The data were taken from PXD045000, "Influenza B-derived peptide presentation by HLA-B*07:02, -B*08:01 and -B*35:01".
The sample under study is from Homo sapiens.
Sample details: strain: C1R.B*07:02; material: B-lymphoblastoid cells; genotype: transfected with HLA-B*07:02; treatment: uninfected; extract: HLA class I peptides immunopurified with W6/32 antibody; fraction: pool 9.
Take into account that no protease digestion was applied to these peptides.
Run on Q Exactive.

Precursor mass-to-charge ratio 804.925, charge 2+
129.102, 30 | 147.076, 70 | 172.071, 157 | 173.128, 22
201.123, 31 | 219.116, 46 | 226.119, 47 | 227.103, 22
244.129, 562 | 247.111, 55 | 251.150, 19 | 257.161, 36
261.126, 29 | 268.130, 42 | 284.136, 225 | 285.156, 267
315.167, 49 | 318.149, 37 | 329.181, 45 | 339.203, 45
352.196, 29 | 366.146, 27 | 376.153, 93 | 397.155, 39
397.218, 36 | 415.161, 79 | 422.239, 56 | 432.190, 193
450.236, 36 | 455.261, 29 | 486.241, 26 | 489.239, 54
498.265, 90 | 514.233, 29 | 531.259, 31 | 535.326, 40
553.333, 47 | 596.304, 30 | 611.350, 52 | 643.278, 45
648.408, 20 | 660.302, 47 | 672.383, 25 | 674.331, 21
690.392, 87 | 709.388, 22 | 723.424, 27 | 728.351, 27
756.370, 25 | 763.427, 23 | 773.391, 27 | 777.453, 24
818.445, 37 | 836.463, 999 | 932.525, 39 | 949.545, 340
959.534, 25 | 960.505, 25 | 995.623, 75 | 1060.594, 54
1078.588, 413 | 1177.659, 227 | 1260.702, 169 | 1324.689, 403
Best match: NGIM(+15.99)VELPQLTIHQ
How sure: almost certain
Formula: C70H117N19O22S
Monoisotopic mass: 1607.8341 Da
Matched intensity: 74%
Backbone bonds with an ion: 11 of 13
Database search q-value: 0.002
Species: Homo sapiens
Observed mass: 1607.835 Da
Matched peaks:
129.102, 30 (?) | 147.076, 70 (y1) | 172.071, 157 (b2) | 173.128, 22 (?)
201.123, 31 (?) | 219.116, 46 (internal M(+15.99)V-28) | 226.119, 47 (internal PQ) | 227.103, 22 (?)
244.129, 562 (?) | 247.111, 55 (internal M(+15.99)V) | 251.150, 19 (internal IH) | 257.161, 36 (a3)
261.126, 29 (internal IM(+15.99)) | 268.130, 42 (b3-17) | 284.136, 225 (y2) | 285.156, 267 (b3)
315.167, 49 (?) | 318.149, 37 (internal GIM(+15.99)) | 329.181, 45 (?) | 339.203, 45 (internal LPQ)
352.196, 29 (internal TIH) | 366.146, 27 (?) | 376.153, 93 (internal M(+15.99)VE) | 397.155, 39 (?)
397.218, 36 (y3) | 415.161, 79 (b4-17) | 422.239, 56 (?) | 432.190, 193 (b4)
450.236, 36 (?) | 455.261, 29 (?) | 486.241, 26 (?) | 489.239, 54 (internal IM(+15.99)VE)
498.265, 90 (y4) | 514.233, 29 (b5-17) | 531.259, 31 (b5) | 535.326, 40 (?)
553.333, 47 (internal PQLTI) | 596.304, 30 (b6-64) | 611.350, 52 (y5) | 643.278, 45 (b6-17)
648.408, 20 (?) | 660.302, 47 (b6) | 672.383, 25 (?) | 674.331, 21 (?)
690.392, 87 (internal PQLTIH) | 709.388, 22 (b7-64) | 723.424, 27 (?) | 728.351, 27 (?)
756.370, 25 (?) | 763.427, 23 (?) | 773.391, 27 (b7) | 777.453, 24 (?)
818.445, 37 (y7-18) | 836.463, 999 (y7) | 932.525, 39 (y8-17) | 949.545, 340 (y8)
959.534, 25 (?) | 960.505, 25 (?) | 995.623, 75 (?) | 1060.594, 54 (?)
1078.588, 413 (y9) | 1177.659, 227 (y10) | 1260.702, 169 (?) | 1324.689, 403 (y11)